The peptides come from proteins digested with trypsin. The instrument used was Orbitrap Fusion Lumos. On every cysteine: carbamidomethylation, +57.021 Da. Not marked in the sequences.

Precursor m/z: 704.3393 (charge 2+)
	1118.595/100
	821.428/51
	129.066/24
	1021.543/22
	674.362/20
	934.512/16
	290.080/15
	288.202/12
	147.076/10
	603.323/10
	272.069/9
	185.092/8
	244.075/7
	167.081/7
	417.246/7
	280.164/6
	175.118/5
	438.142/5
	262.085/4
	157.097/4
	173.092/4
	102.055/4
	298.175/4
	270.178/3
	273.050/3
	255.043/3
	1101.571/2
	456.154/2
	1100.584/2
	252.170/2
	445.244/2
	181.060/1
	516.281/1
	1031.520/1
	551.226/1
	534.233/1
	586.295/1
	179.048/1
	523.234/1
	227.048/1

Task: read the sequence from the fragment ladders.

At charge 2+, a precursor m/z of 704.3393 gives a neutral mass of 1406.664 Da.

Take water plus a proton (19.018) as the start and read the y series from the C-terminus:
y1 175.118: +156.100 = R
y2 288.202: +113.084 = L/I
y3 417.246: +129.044 = E
y4 603.323: +186.077 = W
y5 674.362: +71.039 = A
y6 821.428: +147.066 = F
y7 934.512: +113.084 = L/I
y8 1021.543: +87.031 = S
y9 1118.595: +97.052 = P
From the last y ion up to MH+: 289.08 = maybe C(+57.02) + E; order not shown

What the steps support is [289.08]PSLFAWELR; they leave the rest open. Mass does not tell L from I, so L stands for either.

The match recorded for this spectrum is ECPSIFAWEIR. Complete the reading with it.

289.08 Da is EC(cam), whose residues add up to 289.073.
The whole peptide comes to 1406.665 Da, against 1406.664 measured.

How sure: 99%
Annotated peaks:
a1 102.055
internal PS-CO 157.097
internal PS-H2O 167.081
y1 175.118
internal PS 185.092
a2 262.085
b2-H2O 272.069
internal PSI-H2O 280.164
y2 288.202
b2 290.080
internal PSI 298.175
y3 417.246
internal PSIF 445.244
b4-H2O 456.154
internal PSIFA 516.281
internal FAWE 534.233
y4-NH3 586.295
y4 603.323
y5 674.362
y6 821.428
y7 934.512
y8 1021.543
y9-H2O 1100.584
y9-NH3 1101.571
y9 1118.595